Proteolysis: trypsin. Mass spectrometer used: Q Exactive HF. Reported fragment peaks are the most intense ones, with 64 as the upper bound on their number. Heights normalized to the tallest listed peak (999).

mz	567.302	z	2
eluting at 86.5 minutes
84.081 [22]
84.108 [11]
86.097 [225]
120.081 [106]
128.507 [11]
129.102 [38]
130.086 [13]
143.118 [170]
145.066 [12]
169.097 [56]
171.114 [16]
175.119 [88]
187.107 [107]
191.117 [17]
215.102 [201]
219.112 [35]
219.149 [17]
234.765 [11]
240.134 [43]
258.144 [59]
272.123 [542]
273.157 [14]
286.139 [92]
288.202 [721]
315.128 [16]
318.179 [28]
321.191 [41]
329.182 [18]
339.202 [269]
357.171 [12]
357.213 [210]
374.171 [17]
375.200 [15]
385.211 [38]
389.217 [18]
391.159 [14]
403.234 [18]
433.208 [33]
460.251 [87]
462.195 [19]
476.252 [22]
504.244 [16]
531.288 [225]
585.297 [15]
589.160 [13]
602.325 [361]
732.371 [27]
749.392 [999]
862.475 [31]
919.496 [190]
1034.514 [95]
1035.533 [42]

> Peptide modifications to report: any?
Nope.

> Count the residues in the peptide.
The peptide has 11 residues.

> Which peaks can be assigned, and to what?
- 175.119: y1 +R
- 288.202: y2 +I
- 460.251: y4 +GD
- 531.288: y5 +A
- 602.325: y6 +A
- 749.392: y7 +F
- 375.200: y7^2+
- 862.475: y8 +I
- 919.496: y9 +G
- 215.102: b2 +VD
- 272.123: b3 +G
- 385.211: b4 +I
- 732.371: y7-NH3
- 585.297: b6-H2O
- 187.107: a2
- 357.213: a4
- 143.118: int. GI-CO
- 171.114: int. GI
- 191.117: int. FA-CO
- 219.112: int. FA
- 286.139: int. DGI
- 315.128: int. AAGD
- 318.179: int. GIF
- 389.217: int. GIFA
- 403.234: int. IFAA
- 433.208: int. DGIF
- 86.097: imm(L/I)
- 120.081: imm(F)

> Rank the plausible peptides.
1) VDGIFAAGDIR: almost certain

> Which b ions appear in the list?
b2, b3 and b4.

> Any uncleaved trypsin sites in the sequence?
There are none.